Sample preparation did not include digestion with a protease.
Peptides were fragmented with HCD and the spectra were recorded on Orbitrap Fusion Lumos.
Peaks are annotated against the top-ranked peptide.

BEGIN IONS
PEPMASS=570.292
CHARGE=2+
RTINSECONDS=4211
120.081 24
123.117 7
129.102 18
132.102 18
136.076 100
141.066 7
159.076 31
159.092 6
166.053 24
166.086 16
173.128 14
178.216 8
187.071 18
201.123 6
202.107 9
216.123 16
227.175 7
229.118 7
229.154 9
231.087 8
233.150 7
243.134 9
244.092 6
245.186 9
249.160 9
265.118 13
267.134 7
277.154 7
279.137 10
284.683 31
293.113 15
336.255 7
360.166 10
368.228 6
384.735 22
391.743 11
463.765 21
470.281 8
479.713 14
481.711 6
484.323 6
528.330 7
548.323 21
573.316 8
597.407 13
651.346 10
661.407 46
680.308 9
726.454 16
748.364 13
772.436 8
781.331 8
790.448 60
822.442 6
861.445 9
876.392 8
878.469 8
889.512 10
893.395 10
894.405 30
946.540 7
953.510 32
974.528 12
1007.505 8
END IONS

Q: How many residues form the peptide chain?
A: 9 residues long.

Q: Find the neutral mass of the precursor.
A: 1138.569 Da, the result of (m/z minus 1.00728) times 2.

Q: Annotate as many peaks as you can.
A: 166.053 is y1 +M(ox) | 279.137 is y2 +L | 548.323 is y4 +RL | 661.407 is y5 +I | 790.448 is y6 +E | 953.510 is y7 +Y | 187.071 is b2 +DA | 748.364 is b6 | 861.445 is b7 +L | 974.528 is b8 +L | 484.323 is y4-CH4SO | 597.407 is y5-CH4SO | 726.454 is y6-CH4SO | 772.436 is y6-H2O | 889.512 is y7-CH4SO | 159.076 is a2 | 946.540 is a8 | 227.175 is int LL | 243.134 is int EI | 265.118 is int YE-CO | 293.113 is int YE | 136.076 is Imm-Y

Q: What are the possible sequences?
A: {"DAYEIRLLM(ox)": "almost certain"}

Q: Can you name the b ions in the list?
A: b2, b6, b7 and b8.

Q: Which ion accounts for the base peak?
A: The peak at m/z 136.076 belongs to Imm-Y, i.e. the immonium ion of tyrosine.

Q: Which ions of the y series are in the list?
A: y1, y2, y4, y5, y6 and y7.